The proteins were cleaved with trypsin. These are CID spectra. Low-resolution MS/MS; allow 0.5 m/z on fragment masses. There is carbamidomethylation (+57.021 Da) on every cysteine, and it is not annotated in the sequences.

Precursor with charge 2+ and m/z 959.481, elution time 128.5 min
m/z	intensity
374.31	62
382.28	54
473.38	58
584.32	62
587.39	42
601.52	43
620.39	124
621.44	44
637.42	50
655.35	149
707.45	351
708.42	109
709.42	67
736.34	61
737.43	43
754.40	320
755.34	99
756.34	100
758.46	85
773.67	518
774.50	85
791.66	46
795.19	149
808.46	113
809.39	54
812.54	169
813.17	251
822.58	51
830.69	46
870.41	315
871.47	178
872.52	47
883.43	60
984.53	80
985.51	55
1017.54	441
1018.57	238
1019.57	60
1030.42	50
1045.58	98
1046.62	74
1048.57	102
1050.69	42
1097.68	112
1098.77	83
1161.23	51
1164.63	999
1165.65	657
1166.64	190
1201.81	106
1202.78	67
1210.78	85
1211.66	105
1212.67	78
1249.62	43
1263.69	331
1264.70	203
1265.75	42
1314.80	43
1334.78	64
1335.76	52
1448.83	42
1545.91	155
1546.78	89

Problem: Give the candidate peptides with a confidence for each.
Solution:
#1 VASDPNAVFFYSFVQAR, probability 0.99

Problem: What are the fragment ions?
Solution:
| m/z | ion |
|---|---|
| 374.31 | y3 |
| 473.38 | y4 |
| 584.32 | b6 |
| 620.39 | y5 |
| 621.44 | y5 iso1 |
| 637.42 | b7-H2O |
| 655.35 | b7 |
| 707.45 | y6 |
| 708.42 | y6 iso1 |
| 736.34 | b8-H2O |
| 754.40 | b8 |
| 755.34 | b8 iso1 |
| 773.67 | y13++ |
| 870.41 | y7 |
| 871.47 | y7 iso1 |
| 883.43 | b9-H2O |
| 1017.54 | y8 |
| 1018.57 | y8 iso1 |
| 1030.42 | b10-H2O |
| 1048.57 | b10 |
| 1164.63 | y9 |
| 1165.65 | y9 iso1 |
| 1211.66 | b11 |
| 1212.67 | b11 iso1 |
| 1263.69 | y10 |
| 1264.70 | y10 iso1 |
| 1334.78 | y11 |
| 1335.76 | y11 iso1 |
| 1448.83 | y12 |
| 1545.91 | y13 |
| 1546.78 | y13 iso1 |

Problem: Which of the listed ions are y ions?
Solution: y3, y4, y5, y6, y7, y8, y9, y10, y11, y12 and y13.

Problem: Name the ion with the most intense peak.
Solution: m/z: 1164.63 | Ion: y9 | Description: the last 9 residues (FFYSFVQAR), charge 1+

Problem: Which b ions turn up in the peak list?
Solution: b6, b7, b8, b10 and b11.

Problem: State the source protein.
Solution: Methyltransferase (Bd1029, Q6MP37, Bdellovibrio bacteriovorus), residues 251 to 267.